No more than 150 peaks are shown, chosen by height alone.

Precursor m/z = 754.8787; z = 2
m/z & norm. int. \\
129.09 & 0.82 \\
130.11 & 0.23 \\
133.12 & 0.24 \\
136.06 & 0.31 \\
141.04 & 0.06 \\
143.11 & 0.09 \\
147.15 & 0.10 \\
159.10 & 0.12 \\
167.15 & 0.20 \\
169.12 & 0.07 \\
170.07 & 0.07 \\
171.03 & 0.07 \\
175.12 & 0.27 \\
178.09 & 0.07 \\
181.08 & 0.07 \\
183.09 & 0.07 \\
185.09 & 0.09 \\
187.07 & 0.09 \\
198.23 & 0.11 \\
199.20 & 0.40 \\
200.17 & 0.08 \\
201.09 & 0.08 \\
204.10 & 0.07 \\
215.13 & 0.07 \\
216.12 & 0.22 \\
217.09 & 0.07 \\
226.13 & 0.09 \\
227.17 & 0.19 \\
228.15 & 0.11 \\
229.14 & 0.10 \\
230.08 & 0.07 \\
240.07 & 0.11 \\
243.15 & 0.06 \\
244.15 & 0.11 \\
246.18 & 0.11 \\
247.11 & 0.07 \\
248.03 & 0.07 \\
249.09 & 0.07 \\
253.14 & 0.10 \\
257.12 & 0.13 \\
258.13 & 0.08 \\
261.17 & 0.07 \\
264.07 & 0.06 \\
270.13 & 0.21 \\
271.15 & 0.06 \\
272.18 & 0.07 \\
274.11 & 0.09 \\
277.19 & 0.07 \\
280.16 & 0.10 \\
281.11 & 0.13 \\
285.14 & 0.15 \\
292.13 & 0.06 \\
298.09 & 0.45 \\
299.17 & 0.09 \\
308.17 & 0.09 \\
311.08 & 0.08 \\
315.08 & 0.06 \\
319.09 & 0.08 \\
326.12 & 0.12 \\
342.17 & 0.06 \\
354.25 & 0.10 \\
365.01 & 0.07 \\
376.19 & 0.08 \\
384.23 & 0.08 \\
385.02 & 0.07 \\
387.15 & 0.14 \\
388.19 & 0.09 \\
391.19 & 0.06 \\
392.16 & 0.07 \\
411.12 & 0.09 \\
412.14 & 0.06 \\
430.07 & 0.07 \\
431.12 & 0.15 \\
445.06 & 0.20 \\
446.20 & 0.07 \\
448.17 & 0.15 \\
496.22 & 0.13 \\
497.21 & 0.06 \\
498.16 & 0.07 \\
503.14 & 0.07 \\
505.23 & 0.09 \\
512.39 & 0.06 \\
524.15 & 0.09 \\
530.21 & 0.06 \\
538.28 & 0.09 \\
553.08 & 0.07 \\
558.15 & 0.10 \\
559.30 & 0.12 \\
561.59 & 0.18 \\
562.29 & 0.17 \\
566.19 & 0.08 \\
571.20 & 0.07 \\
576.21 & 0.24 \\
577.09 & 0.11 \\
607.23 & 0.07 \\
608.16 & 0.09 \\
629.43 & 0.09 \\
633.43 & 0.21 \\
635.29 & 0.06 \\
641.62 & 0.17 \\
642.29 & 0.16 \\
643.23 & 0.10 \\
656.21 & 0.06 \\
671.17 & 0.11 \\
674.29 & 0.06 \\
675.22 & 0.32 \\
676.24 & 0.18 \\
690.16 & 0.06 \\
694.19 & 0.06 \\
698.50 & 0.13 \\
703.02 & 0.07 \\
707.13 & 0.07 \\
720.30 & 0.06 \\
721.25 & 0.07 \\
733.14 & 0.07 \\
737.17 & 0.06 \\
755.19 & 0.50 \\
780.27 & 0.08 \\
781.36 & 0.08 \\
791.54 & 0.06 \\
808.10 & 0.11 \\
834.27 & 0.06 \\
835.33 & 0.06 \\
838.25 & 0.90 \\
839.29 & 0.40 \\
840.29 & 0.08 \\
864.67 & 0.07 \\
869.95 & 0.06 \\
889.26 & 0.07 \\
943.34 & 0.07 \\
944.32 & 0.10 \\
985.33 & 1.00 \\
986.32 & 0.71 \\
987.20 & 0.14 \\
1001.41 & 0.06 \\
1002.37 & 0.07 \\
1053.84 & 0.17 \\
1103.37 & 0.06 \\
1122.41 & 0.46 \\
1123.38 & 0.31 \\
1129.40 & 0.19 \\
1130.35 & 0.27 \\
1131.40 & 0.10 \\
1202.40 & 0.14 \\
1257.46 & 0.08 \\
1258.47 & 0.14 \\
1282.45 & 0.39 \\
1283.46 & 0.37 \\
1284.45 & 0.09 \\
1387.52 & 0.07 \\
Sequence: IIC[Carbamidomethyl]HFYVQC[Carbamidomethyl]LR, 0.99
PTMs: carbamidomethylation on C3 and carbamidomethylation on C9
Theoretical neutral mass: 1507.7428 Da
Precursor mass error: +0.0 ppm
Explained intensity: 37%
Bond coverage: 8 of 10
Observed mass: 1507.743 Da
Fragment ions:
| m/z | ion |
|---|---|
| 136.06 | immonium Y |
| 175.12 | y1 |
| 199.20 | a2 |
| 227.17 | b2 |
| 270.13 | y2-H2O |
| 387.15 | b3 |
| 430.07 | y3-H2O |
| 431.12 | y3-NH3 |
| 448.17 | y3 |
| 496.22 | a4 |
| 524.15 | b4 |
| 558.15 | y4-H2O |
| 576.21 | y4 |
| 577.09 | y4 iso1 |
| 671.17 | b5 |
| 675.22 | y5 |
| 676.24 | y5 iso1 |
| 834.27 | b6 |
| 838.25 | y6 |
| 839.29 | y6 iso1 |
| 985.33 | y7 |
| 986.32 | y7 iso1 |
| 1122.41 | y8 |
| 1123.38 | y8 iso1 |
| 1282.45 | y9 |
| 1283.46 | y9 iso1 |

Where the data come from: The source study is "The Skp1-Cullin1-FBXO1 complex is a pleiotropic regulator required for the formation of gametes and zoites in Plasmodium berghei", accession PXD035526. Organism of origin: Plasmodium berghei anka. Fragment tolerance: 0.5 m/z.